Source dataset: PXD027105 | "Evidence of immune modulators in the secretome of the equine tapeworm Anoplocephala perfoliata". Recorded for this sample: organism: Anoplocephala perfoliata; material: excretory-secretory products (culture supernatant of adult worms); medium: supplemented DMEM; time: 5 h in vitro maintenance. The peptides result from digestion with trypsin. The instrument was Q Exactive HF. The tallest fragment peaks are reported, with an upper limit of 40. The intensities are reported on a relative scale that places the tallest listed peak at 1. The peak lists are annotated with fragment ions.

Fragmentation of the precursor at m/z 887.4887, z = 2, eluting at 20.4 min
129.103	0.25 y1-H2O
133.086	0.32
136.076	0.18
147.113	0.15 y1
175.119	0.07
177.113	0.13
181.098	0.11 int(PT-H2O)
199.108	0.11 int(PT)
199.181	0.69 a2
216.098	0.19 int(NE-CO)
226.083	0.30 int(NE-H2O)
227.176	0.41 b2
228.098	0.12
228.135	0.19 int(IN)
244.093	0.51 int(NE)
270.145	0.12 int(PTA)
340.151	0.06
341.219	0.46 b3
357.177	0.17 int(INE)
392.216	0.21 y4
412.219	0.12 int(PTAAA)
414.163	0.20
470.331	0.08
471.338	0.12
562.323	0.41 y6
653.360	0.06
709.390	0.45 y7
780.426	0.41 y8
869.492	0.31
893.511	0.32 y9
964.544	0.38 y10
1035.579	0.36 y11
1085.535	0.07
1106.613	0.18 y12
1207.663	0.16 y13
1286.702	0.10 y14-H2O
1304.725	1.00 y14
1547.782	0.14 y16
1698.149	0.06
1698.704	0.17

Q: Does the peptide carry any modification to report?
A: No, none.

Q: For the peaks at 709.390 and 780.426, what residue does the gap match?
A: Peak-to-peak difference 71.036; matches alanine (A), residue mass 71.037.

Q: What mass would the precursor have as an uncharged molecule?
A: It is 1772.963 Da, since (m/z − 1.00728) × 2 gives that value.

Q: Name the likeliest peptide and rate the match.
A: IINEPTAAALAFGLGSTK
Confidence: very strong, 99%

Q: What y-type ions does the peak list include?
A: y1, y4, y6, y7, y8, y9, y10, y11, y12, y13, y14 and y16.

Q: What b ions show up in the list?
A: b2 and b3.